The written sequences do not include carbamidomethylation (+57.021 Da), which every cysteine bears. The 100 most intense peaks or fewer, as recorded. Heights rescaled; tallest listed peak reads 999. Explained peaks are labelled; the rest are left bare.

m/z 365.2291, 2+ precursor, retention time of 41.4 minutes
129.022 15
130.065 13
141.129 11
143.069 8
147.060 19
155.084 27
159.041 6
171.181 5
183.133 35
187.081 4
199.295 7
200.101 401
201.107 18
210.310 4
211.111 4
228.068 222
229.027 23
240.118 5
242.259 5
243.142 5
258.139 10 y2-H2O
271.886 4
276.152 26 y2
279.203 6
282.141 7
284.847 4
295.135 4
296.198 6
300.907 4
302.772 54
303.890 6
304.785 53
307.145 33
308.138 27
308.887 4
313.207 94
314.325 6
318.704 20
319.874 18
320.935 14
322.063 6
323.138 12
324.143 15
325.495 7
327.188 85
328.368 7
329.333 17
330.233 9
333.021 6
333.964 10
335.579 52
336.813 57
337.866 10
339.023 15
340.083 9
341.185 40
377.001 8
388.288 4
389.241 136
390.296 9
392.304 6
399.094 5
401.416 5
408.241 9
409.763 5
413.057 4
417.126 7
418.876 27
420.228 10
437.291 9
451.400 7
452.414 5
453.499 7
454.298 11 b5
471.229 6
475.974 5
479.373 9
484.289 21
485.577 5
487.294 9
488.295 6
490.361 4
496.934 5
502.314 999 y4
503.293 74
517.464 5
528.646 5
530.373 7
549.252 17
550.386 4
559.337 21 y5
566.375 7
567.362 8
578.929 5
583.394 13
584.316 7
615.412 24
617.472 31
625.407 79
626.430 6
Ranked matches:
- AVGILEK (98%)
Molecular formula: C33H60N8O10; Backbone bonds with an ion: 3 of 6

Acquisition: Enzyme used for proteolysis: trypsin. Tandem mass spectra were obtained on LTQ Orbitrap Velos by means of CID fragmentation.